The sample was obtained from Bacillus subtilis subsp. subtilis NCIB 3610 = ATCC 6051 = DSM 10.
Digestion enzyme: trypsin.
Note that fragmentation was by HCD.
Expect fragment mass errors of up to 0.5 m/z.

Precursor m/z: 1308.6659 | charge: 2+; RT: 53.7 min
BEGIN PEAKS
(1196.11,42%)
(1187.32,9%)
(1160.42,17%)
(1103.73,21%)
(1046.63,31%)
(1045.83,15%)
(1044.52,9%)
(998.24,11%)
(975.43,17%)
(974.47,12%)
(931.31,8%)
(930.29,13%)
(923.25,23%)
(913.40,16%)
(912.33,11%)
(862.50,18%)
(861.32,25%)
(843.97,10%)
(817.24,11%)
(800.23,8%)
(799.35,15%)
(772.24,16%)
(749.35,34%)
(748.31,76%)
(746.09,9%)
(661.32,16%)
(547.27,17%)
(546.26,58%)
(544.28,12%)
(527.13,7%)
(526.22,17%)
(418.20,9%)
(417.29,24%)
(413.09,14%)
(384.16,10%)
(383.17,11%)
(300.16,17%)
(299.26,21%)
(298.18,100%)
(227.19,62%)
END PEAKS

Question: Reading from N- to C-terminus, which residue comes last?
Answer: K (lysine).

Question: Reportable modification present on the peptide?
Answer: No modification to report.

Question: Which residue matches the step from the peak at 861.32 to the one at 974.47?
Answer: The separation is 113.15, consistent with leucine or isoleucine (L/I) at residue mass 113.08.

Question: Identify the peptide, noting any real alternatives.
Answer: {"LIAIDMDGTLLNDEQLISDENRK": "99%"}

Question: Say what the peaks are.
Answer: 417.29 [y3] | 546.26 [y4] | 661.32 [y5] | 748.31 [y6] | 861.32 [y7] | 974.47 [y8] | 843.97 [y14++] | 923.25 [y16++] | 1103.73 [y19++] | 227.19 [b2] | 298.18 [b3] | 526.22 [b5] | 772.24 [b7] | 930.29 [b9] | 912.33 [b9-H2O] | 383.17 [a4] | 418.20 [y3 iso1] | 527.13 [b5 iso1] | 547.27 [y4 iso1] | 749.35 [y6 iso1] | 931.31 [b9 iso1]

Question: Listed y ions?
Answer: y3, y4, y5, y6, y7, y8, y14, y16 and y19.

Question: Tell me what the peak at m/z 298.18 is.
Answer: m/z 298.18 corresponds to b3, i.e. the first 3 residues (LIA), charge 1+.

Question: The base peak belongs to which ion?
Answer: Identity of m/z 298.18: b3 - the first 3 residues (LIA), charge 1+.